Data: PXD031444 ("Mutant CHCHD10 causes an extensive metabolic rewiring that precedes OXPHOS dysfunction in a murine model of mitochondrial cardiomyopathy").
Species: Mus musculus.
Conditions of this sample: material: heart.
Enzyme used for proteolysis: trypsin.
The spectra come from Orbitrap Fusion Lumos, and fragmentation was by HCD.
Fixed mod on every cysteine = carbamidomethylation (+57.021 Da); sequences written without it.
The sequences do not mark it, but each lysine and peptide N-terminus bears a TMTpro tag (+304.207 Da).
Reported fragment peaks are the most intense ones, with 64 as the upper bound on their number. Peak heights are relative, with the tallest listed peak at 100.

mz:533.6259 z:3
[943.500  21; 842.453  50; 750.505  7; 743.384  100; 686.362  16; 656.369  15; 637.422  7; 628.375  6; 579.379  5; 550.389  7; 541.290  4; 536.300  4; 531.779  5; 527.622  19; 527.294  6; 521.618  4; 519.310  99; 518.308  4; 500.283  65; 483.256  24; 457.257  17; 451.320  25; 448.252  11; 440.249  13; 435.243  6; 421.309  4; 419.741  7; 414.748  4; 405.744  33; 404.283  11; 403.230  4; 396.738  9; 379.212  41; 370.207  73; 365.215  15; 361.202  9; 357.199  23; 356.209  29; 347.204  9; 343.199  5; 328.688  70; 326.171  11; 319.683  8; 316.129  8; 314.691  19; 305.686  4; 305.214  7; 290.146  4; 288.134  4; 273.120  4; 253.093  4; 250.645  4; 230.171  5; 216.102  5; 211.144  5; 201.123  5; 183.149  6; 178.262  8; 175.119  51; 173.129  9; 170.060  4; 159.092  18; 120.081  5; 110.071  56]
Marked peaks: imm. H at 110.071, imm. W at 159.092, int TV-CO at 173.129, y1 at 175.119, int PL-CO at 183.149, int TV at 201.123, int PL at 211.144, y4++ at 250.645, int DH at 253.093, y2-NH3 at 273.120, y2 at 290.146, intact tag at 305.214, b3-H2O++ at 319.683, int PLD at 326.171, b3++ at 328.688, b4-H2O++ at 370.207, b4++ at 379.212, y3 at 403.230, b1 at 404.283, b5-H2O++ at 419.741, b6-H2O++ at 448.252, b6++ at 457.257, y4-NH3 at 483.256, y4 at 500.283, b2 at 519.310, p-H2O+++ at 527.622, y9-H2O++ at 531.779, b7-H2O++ at 541.290, a3 at 628.375, b3 at 656.369, y5 at 686.362, y6 at 743.384, y7 at 842.453, y8 at 943.500
Best hit: VDHTVGWPLDR - 0.99
Mods: only the fixed ones
Molecular formula: C66[13C]7H112N18[15N]2O20
Theoretical neutral mass: 1597.8537 Da
Backbone bonds with an ion: 10 of 10
Protein match: Electron transfer flavoprotein-ubiquinone oxidoreductase, mitochondrial (Etfdh, Q921G7)
Residues: 290-300
Precursor neutral mass: 1597.856 Da
Order not fixed by the main ion series: none